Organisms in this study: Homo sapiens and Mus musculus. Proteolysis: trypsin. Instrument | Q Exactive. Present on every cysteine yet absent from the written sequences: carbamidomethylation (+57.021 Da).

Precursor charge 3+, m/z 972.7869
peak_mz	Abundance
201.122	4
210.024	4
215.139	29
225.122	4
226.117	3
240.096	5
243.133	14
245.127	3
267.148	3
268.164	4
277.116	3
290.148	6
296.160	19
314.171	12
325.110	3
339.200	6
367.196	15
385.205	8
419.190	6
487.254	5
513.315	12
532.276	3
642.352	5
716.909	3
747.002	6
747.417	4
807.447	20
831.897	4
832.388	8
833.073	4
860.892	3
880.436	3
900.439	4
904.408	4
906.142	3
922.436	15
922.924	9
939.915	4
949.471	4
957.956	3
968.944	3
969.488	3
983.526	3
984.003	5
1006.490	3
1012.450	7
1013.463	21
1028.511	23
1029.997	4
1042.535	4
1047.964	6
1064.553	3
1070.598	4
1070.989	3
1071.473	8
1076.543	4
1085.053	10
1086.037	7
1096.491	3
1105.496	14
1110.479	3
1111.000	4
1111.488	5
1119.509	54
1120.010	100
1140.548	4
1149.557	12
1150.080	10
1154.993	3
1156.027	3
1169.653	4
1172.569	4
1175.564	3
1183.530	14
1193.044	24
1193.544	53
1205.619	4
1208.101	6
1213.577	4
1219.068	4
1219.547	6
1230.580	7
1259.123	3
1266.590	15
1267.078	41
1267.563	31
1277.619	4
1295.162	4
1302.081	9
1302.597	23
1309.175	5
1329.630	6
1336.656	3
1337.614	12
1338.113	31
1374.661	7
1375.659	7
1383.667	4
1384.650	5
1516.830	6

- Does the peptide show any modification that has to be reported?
  Negative.

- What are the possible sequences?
  EIAAFFPDFSEQRWYEEEEPQLR
Confidence in the match: 99%
Next best: -

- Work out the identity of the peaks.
  215.139	a_2
225.122	b_2-H2O
243.133	b_2
290.148	internal AAF
296.160	b_3-H2O
314.171	b_3
339.200	internal PQL
367.196	b_4-H2O
385.205	b_4
513.315	y_4
532.276	b_5
642.352	y_5
831.897	y_12^2
900.439	y_7
1012.450	y_8-NH3
1013.463	y_15^2
1070.989	y_16^2
1111.000	y_17-NH3^2
1119.509	y_17^2
1120.010	y_17^2 isotope
1193.044	y_18^2
1193.544	y_18^2 isotope
1266.590	y_19^2
1302.081	y_20^2
1337.614	y_21^2
1338.113	y_21^2 isotope

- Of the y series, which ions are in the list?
  y4, y5, y7, y12, y15, y16, y17, y18, y19, y20 and y21.